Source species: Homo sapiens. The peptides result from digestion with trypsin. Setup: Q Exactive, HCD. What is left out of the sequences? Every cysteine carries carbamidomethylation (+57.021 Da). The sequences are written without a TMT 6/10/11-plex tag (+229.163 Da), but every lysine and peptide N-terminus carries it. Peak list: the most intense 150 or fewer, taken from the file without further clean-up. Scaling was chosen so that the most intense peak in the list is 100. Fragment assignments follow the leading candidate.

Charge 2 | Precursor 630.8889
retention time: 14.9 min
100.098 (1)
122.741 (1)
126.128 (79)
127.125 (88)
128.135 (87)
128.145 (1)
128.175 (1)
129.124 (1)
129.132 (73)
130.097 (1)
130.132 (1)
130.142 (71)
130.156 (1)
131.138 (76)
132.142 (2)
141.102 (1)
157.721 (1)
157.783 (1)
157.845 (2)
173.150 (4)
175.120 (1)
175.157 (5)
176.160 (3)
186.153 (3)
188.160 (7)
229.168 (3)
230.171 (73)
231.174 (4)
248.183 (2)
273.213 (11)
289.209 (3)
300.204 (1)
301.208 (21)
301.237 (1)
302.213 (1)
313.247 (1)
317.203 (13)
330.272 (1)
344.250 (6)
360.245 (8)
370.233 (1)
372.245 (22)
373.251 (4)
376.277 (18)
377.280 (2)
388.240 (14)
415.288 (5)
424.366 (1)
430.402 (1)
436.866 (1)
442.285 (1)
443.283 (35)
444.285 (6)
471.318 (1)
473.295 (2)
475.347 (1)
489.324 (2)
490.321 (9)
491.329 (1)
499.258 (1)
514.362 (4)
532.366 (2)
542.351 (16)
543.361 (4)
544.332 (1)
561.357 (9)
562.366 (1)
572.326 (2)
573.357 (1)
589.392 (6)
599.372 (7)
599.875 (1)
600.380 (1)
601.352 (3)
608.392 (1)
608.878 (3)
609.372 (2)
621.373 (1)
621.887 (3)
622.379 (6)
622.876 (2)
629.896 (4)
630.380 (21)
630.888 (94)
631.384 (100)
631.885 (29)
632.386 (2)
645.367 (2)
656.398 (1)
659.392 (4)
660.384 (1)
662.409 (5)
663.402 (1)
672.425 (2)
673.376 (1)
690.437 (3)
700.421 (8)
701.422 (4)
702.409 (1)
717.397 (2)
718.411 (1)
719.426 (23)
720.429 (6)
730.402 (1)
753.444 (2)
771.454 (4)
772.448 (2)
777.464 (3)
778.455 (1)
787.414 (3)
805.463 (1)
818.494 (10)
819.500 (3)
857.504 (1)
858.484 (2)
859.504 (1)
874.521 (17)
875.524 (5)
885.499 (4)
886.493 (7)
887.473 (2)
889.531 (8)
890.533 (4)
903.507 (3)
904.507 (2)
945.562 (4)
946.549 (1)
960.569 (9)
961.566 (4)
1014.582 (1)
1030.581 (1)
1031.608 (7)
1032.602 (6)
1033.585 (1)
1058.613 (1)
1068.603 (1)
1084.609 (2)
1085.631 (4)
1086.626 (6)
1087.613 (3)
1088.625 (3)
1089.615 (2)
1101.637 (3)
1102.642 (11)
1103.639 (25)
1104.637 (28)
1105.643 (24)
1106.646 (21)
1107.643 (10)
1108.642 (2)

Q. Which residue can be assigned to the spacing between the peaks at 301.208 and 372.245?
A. The match is alanine (A): gap 71.037, residue mass 71.037.

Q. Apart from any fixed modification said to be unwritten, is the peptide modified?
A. No modification to report.

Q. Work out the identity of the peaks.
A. 376.277 y(1) +K, 490.321 y(2) +N, 561.357 y(3) +A, 662.409 y(4) +T, 719.426 y(5) +G, 818.494 y(6) +V, 889.531 y(7) +A, 960.569 y(8) +A, 301.208 b(1) +A, 372.245 b(2) +A, 443.283 b(3) +A, 542.351 b(4) +V, 599.372 b(5) +G, 700.421 b(6) +T, 771.454 b(7) +A, 885.499 b(8) +N, 473.295 y(2)-NH3, 544.332 y(3)-NH3, 753.444 b(7)-H2O, 273.213 a(1), 344.250 a(2), 415.288 a(3), 672.425 a(6), 857.504 a(8), 621.887 prec-H2O++, 622.379 prec-NH3++, 630.888 prec++, 230.171 intact tag, 126.128 reporter ion, 127.125 reporter ion, 128.135 reporter ion, 129.124 reporter ion, 129.132 reporter ion, 130.132 reporter ion, 130.142 reporter ion, 131.138 reporter ion, 132.142 reporter ion iso1, 231.174 intact tag iso1, 302.213 b(1) iso1, 373.251 b(2) iso1, 377.280 y(1) iso1, 444.285 b(3) iso1, 491.329 y(2) iso1, 562.366 y(3) iso1, 600.380 b(5) iso1, 622.876 prec-NH3++ iso1, 631.384 prec++ iso1, 631.885 prec++ iso2, 632.386 prec++ iso3, 701.422 b(6) iso1, 720.429 y(5) iso1, 819.500 y(6) iso1, 890.533 y(7) iso1, 961.566 y(8) iso1

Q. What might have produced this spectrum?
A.
1) AAAVGTANK (confidence 0.99)

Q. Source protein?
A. Vinculin (VCL, P18206), residues 647 to 655.

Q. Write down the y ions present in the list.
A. y1, y2, y3, y4, y5, y6, y7 and y8.

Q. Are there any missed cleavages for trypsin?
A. Count: 0.